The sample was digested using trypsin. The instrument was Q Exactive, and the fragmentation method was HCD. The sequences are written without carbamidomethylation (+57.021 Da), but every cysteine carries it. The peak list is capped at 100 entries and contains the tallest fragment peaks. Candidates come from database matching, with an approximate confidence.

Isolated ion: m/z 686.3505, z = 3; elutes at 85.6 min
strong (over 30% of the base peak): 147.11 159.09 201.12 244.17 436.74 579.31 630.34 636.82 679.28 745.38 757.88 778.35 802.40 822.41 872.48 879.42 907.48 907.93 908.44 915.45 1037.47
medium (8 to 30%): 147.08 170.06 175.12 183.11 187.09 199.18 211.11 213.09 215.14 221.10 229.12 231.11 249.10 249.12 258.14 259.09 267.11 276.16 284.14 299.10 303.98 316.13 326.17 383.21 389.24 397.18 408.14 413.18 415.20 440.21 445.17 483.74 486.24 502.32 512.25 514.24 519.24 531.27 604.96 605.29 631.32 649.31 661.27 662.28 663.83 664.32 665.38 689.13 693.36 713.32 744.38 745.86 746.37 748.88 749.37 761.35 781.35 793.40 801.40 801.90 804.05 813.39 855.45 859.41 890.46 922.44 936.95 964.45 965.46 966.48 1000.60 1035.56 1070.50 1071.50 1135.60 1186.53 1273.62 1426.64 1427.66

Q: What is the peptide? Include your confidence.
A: YRGPGVYEDLQNYILEK [99%]

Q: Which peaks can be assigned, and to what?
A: y1 (147.11), y2 (276.16), y3 (389.24), y4 (502.32), y5 (665.38), y7 (907.48), y9 (1135.60), b5 (531.27), b6 (630.34), b7 (793.40), b8 (922.44), b9 (1037.47), b9^2 (519.24), b13^2 (778.35), y2-18 (258.14), y7-17 (890.46), b5-17 (514.24)
Likely also present: EVWEELDGLDPNRFNPK (3+, m/z 686.67): b2 (229.12), y2 (244.17), b3 (415.20), y7 (872.48), b9 (1071.50), b10 (1186.53)